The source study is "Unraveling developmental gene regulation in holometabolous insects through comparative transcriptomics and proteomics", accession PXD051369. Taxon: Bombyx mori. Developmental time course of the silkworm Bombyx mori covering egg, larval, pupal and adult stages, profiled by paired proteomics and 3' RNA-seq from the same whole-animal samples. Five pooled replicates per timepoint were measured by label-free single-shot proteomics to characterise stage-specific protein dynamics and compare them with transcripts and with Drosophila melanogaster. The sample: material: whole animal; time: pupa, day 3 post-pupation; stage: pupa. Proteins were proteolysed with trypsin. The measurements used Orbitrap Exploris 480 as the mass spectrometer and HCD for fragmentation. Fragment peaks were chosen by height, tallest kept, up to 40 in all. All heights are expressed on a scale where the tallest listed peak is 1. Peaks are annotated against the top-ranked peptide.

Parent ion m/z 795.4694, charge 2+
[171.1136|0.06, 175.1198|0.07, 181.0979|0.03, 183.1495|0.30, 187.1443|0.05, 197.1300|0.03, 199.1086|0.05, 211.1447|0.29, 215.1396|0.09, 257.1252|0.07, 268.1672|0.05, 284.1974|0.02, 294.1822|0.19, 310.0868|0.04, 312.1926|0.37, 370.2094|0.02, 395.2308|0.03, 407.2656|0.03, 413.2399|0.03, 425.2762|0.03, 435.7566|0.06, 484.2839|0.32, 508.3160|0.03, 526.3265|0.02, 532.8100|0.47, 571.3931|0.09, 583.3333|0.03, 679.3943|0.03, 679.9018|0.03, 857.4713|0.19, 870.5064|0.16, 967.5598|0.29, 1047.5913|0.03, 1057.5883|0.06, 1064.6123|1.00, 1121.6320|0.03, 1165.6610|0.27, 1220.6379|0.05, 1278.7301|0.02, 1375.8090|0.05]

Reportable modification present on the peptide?
The answer is no.

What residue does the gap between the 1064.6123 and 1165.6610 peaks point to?
They sit 101.0487 apart, and that matches threonine (T) (residue mass 101.0477).

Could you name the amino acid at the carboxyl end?
R, arginine.

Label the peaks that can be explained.
* 1064.6123 = y10
* 532.8100 = y10++
* 312.1926 = b3
* 484.2839 = y9++
* 183.1495 = internal-PI-CO
* 967.5598 = y9
* 211.1447 = internal-PI
* 1165.6610 = y11
* 294.1822 = b3-H2O
* 870.5064 = y8
* 215.1396 = b2
* 571.3931 = y5
* 175.1198 = y1
* 435.7566 = y8++
* 171.1136 = internal-TP-CO
* 199.1086 = internal-TP
* 187.1443 = a2
* 1375.8090 = y13
* 679.9018 = y13-H2O++ isotope
* 425.2762 = b4
* 1047.5913 = y10-NH3
* 197.1300 = b2-H2O
* 508.3160 = b5-H2O
* 413.2399 = internal-TPIT
* 583.3333 = y11++
* 181.0979 = internal-TP-H2O
* 679.3943 = y13-H2O++
* 407.2656 = b4-H2O
* 526.3265 = b5
* 284.1974 = a3

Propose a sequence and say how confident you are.
LTPITPPPSDIVIAR (high, 99%)
Likely also present: GAQIYSIPIGGMVQR (2+), giving b3 257.1252, b4 370.2094, y8 857.4713, y10 1057.5883